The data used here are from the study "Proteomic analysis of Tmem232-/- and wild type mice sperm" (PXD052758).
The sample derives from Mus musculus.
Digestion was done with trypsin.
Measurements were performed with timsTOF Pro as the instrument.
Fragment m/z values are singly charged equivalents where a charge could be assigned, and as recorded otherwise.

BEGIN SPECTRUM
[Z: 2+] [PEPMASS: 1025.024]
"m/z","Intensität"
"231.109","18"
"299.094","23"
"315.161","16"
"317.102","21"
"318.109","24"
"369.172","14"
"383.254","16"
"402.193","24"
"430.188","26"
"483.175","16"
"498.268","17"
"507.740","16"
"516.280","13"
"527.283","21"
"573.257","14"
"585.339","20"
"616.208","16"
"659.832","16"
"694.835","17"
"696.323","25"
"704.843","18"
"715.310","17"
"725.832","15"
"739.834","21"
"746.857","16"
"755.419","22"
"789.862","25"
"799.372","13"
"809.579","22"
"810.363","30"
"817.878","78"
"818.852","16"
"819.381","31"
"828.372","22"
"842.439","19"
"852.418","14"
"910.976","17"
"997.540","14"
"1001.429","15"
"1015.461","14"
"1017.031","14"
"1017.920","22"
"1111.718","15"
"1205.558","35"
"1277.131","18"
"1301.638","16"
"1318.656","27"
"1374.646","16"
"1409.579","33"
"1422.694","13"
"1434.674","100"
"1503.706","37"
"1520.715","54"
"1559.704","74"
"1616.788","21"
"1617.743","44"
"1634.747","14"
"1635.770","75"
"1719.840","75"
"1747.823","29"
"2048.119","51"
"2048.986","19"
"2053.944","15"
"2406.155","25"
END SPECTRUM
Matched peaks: 828.37: b7, 1205.56: b10, 1318.66: b11, 659.83: b11^2+, 1520.72: b13, 1634.75: b15, 817.88: b15^2+, 1747.82: b16, 810.36: b7-18, 1559.70: b14-18, 1719.84: a16
Proposed peptide: MLEGPHYYTILDSGGIIVA (55%)